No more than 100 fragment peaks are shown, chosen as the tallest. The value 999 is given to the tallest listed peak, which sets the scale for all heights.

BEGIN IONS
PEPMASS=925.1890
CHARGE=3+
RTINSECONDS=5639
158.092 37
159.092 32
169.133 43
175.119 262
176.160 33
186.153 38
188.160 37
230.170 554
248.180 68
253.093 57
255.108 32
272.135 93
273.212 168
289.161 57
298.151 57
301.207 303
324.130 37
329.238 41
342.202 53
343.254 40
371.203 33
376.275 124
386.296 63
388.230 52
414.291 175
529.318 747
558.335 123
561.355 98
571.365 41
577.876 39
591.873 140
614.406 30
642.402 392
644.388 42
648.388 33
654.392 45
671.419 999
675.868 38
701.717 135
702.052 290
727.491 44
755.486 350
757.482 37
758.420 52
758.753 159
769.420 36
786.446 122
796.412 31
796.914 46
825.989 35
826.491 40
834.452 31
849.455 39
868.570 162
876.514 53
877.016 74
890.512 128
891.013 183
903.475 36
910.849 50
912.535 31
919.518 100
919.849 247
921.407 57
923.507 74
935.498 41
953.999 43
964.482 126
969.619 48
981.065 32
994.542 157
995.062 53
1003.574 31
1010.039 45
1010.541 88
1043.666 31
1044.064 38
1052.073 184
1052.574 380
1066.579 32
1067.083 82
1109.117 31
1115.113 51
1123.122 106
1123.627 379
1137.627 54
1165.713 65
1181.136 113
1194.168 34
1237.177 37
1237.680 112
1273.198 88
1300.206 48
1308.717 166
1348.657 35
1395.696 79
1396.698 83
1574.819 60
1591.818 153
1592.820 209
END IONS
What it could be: {"(tmt)-ALDLILTGRPVGSQEAHDIGLVNR": 0.99}
Molecular formula: C118[13C]4H206N35[15N]O37
Precursor mass error: +0.1 ppm
Backbone bonds with an ion: 18 of 23
Taxon: Drosophila melanogaster
Order not shown by the fragments: G8-R9, P10-V11, G12-Q14, G20-L21
Fragment annotation:
- 175.119: y1 +R
- 289.161: y2 +N
- 388.230: y3 +V
- 558.335: y5 +GL
- 671.419: y6 +I
- 786.446: y7 +D
- 923.507: y8 +H
- 994.542: y9 +A
- 1395.696: y13
- 1591.818: y15 +PV
- 796.412: y15++
- 1010.039: y19++
- 1066.579: y20++ +I
- 1123.122: y21++ +L
- 1237.177: y23++ +LD
- 301.207: b1 +(tmt)-A
- 414.291: b2 +L
- 529.318: b3 +D
- 642.402: b4 +L
- 755.486: b5 +I
- 868.570: b6 +L
- 969.619: b7 +T
- 591.873: b9++ +GR
- 825.989: b14++
- 890.512: b15++ +E
- 1052.073: b18++ +AHD
- 158.092: y1-NH3
- 272.135: y2-NH3
- 371.203: y3-NH3
- 654.392: y6-NH3
- 769.420: y7-NH3
- 1165.713: b9-NH3
- 273.212: a1
- 386.296: a2
- 614.406: a4
- 727.491: a5
- 919.518: prec-NH3+++
- 253.093: internal-HD
- 324.130: internal-AHD
- 342.202: internal-LDL
- 230.170: cleaved tag
- 796.914: y15++ M+1
- 826.491: b14++ M+1
- 891.013: b15++ M+1
- 919.849: prec-NH3+++ M+1
- 1010.541: y19++ M+1
- 1052.574: b18++ M+1
- 1396.698: y13 M+1
- 1592.820: y15 M+1

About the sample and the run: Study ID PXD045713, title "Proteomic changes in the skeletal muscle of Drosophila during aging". Organism: Drosophila melanogaster. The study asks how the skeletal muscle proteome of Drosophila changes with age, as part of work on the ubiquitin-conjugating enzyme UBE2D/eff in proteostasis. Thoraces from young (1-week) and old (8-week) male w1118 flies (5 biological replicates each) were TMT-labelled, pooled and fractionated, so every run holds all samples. Recorded for this sample: run type: fraction series; strain: w1118; material: thorax (skeletal muscle), male; mixed conditions: age 1 week and 8 weeks; fraction: 6. The proteins had been digested by trypsin. Spectra from Orbitrap Fusion, fragmentation method HCD.